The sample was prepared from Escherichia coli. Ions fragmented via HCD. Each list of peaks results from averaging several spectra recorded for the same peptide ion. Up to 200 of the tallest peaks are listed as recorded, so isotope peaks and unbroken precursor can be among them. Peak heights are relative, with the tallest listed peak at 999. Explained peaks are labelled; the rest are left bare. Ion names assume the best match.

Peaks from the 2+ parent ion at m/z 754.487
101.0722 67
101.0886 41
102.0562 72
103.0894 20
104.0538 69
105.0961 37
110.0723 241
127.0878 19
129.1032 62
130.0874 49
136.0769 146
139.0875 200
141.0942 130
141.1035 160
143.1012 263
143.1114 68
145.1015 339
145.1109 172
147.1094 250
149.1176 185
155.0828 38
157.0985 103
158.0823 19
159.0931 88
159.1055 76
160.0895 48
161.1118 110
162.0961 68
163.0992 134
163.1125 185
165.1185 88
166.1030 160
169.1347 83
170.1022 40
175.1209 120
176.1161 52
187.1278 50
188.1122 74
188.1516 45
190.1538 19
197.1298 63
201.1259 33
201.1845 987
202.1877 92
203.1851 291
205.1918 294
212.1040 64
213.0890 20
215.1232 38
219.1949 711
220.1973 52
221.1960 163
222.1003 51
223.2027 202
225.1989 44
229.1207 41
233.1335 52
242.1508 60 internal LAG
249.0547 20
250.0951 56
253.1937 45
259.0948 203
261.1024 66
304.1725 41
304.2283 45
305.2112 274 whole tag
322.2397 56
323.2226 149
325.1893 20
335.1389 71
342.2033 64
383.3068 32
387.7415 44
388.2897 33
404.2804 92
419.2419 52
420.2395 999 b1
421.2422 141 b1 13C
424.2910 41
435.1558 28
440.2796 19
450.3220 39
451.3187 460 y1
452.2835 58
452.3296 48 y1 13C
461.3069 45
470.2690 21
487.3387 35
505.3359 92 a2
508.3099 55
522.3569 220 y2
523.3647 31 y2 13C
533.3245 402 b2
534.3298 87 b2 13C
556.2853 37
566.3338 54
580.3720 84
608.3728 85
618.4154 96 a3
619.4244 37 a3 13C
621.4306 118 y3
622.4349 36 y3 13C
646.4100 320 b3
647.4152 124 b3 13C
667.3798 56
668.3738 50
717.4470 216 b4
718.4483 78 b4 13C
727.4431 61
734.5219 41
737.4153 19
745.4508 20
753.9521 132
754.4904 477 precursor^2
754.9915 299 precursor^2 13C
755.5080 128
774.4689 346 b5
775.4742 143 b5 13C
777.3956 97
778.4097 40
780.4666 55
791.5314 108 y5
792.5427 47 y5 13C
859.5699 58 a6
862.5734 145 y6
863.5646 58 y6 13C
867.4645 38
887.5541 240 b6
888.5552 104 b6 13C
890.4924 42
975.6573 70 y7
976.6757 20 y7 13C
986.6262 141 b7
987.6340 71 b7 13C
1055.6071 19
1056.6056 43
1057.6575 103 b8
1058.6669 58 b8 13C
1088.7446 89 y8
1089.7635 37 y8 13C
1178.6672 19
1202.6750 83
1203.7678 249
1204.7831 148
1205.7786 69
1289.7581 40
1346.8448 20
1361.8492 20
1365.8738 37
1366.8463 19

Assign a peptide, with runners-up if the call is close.
[iTRAQ8plex]-DLLAGIVAK[iTRAQ8plex], 99%

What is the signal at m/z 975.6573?
The ion at m/z 975.6573 is y7, corresponding to the last 7 residues (LAGIVAK), charge 1+.

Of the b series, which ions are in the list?
b1, b2, b3, b4, b5, b6, b7 and b8.

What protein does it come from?
Anaerobic ribonucleoside-triphosphate reductase (nrdD, P28903), residues 130 to 138.

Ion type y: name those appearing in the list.
y1, y2, y3, y5, y6, y7 and y8.